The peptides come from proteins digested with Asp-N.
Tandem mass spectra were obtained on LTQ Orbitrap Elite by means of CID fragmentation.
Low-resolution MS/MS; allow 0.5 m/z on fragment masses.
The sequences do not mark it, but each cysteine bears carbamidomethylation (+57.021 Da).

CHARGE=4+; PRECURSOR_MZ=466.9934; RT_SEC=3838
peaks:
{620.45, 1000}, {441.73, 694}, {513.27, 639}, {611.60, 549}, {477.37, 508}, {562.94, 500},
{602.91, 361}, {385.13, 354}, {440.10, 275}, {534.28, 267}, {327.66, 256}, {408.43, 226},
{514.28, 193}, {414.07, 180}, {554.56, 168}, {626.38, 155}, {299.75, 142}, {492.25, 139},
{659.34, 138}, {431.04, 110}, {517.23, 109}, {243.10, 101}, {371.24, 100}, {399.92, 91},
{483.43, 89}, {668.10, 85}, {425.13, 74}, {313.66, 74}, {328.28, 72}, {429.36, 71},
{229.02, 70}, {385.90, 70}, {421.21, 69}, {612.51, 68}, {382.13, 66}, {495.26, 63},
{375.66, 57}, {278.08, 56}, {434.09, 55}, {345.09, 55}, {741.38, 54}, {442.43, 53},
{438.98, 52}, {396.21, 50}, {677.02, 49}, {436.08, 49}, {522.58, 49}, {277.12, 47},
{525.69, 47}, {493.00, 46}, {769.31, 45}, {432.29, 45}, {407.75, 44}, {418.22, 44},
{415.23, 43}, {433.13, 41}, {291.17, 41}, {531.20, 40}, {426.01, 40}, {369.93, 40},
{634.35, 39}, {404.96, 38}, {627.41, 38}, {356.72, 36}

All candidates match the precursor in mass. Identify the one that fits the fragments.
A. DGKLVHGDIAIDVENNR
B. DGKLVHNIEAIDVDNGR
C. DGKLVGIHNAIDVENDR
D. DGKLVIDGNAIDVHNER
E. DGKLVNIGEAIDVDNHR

Option D.

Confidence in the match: confident, 99%
Annotation: 418.22 is y3; 327.66 is y5^2+; 769.31 is y6; 385.13 is y6^2+; 441.73 is y7^2+; 477.37 is y8^2+; 534.28 is y9^2+; 562.94 is y10^2+; 620.45 is y11^2+; 513.27 is b5; 626.38 is b6; 741.38 is b7; 371.24 is b7^2+; 399.92 is b8^2+; 492.25 is b10^2+; 396.21 is b4-H2O; 414.07 is b4 or y11^3+; 483.43 is b10-H2O^2+ or b14^3+; 514.28 is b5 13C; 627.41 is b6 13C